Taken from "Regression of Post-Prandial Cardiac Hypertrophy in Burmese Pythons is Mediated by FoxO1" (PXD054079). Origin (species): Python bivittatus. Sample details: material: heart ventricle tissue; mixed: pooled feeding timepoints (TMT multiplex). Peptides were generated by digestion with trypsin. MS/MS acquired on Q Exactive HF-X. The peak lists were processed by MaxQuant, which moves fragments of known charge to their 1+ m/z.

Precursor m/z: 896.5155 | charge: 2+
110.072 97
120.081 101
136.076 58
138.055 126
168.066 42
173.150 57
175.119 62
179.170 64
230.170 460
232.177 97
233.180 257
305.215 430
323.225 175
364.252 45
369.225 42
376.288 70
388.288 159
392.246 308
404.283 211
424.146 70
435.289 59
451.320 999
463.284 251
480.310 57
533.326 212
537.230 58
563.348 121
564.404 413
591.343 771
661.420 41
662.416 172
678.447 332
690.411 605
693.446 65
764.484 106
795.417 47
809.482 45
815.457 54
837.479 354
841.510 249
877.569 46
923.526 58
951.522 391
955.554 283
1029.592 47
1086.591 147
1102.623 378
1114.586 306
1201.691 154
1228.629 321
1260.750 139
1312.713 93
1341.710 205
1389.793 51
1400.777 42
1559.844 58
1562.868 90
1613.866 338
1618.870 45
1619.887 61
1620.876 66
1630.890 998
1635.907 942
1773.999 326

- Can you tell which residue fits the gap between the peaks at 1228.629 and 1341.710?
  The peaks are 113.081 apart, matching leucine or isoleucine (L/I) with residue mass 113.084.

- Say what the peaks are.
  {"y1": 451.320, "y2": 564.404, "y3": 678.447, "y4": 841.510, "y5": 955.554, "y6": 1102.623, "y7": 1201.691, "y9": 1400.777, "b1": 392.246, "b2": 463.284, "b3": 591.343, "b4": 690.411, "b5": 837.479, "b6": 951.522, "b7": 1114.586, "b8": 1228.629, "b9": 1341.710, "y3-NH3": 661.420, "y8-NH3": 1312.713, "a1": 364.252, "a2": 435.289, "a3": 563.348, "a4": 662.416, "a5": 809.482, "a6": 923.526, "a7": 1086.591, "imm F": 120.081, "imm Y": 136.076, "cleaved tag": 305.215}

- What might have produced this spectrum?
  (tmtpro)-SAQVFNYNLK(tmtpro)
Posterior probability: 0.99

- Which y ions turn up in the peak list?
  y1, y2, y3, y4, y5, y6, y7 and y9.

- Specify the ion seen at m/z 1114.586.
  The signal at m/z 1114.586 is annotated b7: the first 7 residues (SAQVFNY), charge 1+.